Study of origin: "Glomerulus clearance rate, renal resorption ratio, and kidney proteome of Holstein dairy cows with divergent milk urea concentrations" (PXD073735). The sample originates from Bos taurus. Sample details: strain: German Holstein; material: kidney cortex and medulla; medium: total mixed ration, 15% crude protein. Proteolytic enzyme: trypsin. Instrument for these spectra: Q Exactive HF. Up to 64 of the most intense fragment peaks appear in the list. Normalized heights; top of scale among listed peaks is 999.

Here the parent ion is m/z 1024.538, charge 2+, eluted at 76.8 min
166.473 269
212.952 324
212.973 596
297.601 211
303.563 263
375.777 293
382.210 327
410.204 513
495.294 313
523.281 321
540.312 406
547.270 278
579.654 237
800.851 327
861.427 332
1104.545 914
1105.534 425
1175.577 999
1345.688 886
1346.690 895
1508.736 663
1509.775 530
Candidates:
1. AGLANLYGIAGSVNVTGDEVK - 90%
Modifications: none
Molecular formula: C89H146N24O31
Bonds covered: 6 of 20
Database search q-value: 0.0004
Protein: Fructose-1,6-bisphosphatase isozyme 2 (FBP2, Q2KJJ9)
Protein positions: 52-72
Protein's organism: Bos taurus
Order taken from the database: A1-L6, G8-I9, G11-V13, N14-T16, G17-K21
Peak assignments: 410.204 (b5-NH3); 523.281 (b6-NH3); 540.312 (b6); 547.270 (y5); 861.427 (y8); 1104.545 (y11); 1175.577 (y12); 1345.688 (y14); 1346.690 (y14 M+1); 1508.736 (y15)